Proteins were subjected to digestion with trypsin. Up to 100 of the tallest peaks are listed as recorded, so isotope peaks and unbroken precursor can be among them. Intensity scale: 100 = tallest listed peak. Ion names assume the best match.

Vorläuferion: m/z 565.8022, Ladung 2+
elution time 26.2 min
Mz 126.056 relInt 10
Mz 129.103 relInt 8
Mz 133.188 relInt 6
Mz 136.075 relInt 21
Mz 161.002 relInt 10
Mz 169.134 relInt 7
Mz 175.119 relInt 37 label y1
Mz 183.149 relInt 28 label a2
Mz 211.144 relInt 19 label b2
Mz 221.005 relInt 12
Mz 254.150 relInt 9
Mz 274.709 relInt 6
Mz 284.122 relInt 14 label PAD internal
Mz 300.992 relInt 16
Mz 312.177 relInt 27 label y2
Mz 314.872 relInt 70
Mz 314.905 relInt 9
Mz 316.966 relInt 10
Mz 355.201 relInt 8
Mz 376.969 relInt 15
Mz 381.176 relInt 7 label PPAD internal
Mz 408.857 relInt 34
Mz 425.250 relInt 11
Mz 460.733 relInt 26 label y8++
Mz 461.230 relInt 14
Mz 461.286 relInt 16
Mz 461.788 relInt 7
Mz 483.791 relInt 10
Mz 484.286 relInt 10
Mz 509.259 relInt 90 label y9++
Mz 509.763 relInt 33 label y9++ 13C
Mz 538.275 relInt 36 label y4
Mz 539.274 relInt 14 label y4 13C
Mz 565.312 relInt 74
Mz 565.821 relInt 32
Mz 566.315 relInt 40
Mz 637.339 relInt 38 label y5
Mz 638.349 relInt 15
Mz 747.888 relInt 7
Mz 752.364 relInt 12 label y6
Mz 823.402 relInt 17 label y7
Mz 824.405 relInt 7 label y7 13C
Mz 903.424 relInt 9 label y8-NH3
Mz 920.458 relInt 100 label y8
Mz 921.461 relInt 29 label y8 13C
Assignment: IPPADVPEHR
Match probability: 99%
PTMs: none; Formula: C50H79N15O15; Intensity explained: 53%; Bond coverage: 8 of 9; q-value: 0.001; Neutral mass: 1129.590 Da; Order taken from the database: P7-E8